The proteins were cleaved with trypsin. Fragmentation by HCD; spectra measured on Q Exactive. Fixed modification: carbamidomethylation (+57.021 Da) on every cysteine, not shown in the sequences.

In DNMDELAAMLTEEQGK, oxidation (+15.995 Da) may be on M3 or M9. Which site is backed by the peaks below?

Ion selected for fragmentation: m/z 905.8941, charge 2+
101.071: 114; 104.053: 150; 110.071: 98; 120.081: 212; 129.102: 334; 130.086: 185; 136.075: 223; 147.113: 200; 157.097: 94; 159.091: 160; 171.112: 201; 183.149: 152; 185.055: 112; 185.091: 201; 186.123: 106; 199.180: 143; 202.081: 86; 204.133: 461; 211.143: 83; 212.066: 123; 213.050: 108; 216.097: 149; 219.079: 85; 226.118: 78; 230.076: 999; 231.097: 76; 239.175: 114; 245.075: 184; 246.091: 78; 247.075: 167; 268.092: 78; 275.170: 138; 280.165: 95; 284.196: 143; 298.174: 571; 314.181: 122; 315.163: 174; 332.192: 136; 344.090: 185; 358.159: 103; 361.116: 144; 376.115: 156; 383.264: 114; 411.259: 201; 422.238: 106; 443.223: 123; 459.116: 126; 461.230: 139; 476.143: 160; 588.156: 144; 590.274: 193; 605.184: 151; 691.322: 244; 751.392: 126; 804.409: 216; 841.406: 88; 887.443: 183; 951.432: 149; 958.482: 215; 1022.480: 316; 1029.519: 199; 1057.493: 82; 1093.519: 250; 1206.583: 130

A modification at M9 accounts for b4 at 476.143, y9 at 1022.480 and y10 at 1093.519, whereas one at M3 does not. The modification sits at M9, so the peptide is DNMDELAAM(ox)LTEEQGK.

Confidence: 99%
Peak labels: 147.11 [y1] | 204.13 [y2] | 332.19 [y3] | 461.23 [y4] | 590.27 [y5] | 691.32 [y6] | 804.41 [y7] | 951.43 [y8] | 1022.48 [y9] | 1093.52 [y10] | 1206.58 [y11] | 230.08 [b2] | 361.12 [b3] | 476.14 [b4] | 605.18 [b5] | 129.10 [y1-H2O] | 130.09 [y1-NH3] | 186.12 [y2-H2O] | 314.18 [y3-H2O] | 315.16 [y3-NH3] | 443.22 [y4-H2O] | 887.44 [y8-CH4SO] | 958.48 [y9-CH4SO] | 1029.52 [y10-CH4SO] | 212.07 [b2-H2O] | 213.05 [b2-NH3] | 344.09 [b3-NH3] | 459.12 [b4-NH3] | 588.16 [b5-NH3] | 202.08 [a2] | 219.08 [internal AM(ox)] | 231.10 [internal TE] | 245.08 [internal DE] | 246.09 [internal NM] | 247.08 [internal MD] | 358.16 [internal DEL] | 376.12 [internal MDE] | 101.07 [imm(Q)] | 104.05 [imm(M)]